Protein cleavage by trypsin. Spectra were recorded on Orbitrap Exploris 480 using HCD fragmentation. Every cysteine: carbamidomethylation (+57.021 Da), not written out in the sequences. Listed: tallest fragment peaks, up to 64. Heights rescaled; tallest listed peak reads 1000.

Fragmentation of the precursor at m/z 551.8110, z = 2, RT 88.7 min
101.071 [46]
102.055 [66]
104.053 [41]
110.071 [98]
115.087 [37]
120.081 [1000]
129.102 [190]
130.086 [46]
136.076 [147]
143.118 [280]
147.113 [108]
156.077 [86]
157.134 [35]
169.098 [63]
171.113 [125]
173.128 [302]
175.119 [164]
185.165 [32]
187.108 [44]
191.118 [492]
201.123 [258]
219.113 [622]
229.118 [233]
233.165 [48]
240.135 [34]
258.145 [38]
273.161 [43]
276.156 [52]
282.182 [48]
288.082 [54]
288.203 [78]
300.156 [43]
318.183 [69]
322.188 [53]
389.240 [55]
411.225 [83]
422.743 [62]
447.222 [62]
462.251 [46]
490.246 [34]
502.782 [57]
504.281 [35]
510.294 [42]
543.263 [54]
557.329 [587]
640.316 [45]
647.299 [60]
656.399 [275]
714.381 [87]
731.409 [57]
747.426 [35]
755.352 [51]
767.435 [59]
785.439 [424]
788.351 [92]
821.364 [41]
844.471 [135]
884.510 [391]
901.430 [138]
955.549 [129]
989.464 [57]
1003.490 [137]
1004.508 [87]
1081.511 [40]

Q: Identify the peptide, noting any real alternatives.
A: FAVEVPAIEK (confidence 0.99)

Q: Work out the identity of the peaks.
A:
- 147.11: y1
- 276.16: y2
- 389.24: y3
- 557.33: y5
- 656.40: y6
- 785.44: y7
- 884.51: y8
- 955.55: y9
- 219.11: b2
- 318.18: b3
- 447.22: b4
- 714.38: b7
- 129.10: y1-H2O
- 130.09: y1-NH3
- 258.15: y2-H2O
- 767.44: y7-H2O
- 191.12: a2
- 143.12: internal AV-CO
- 169.10: internal PA
- 171.11: internal AV
- 201.12: internal VE-CO
- 229.12: internal VE
- 282.18: internal PAI
- 300.16: internal AVE
- 411.23: internal PAIE
- 102.06: E immonium
- 120.08: F immonium

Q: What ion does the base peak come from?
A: That's F immonium at m/z 120.081, in other words the immonium ion of phenylalanine.

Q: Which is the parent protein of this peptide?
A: Uncharacterized protein (pRL100319, Q1M7I7, Rhizobium johnstonii), residues 64 to 73; number of other genes with the same peptide: 6.

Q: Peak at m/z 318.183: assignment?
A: m/z 318.183 corresponds to b3, i.e. the first 3 residues (FAV), charge 1+.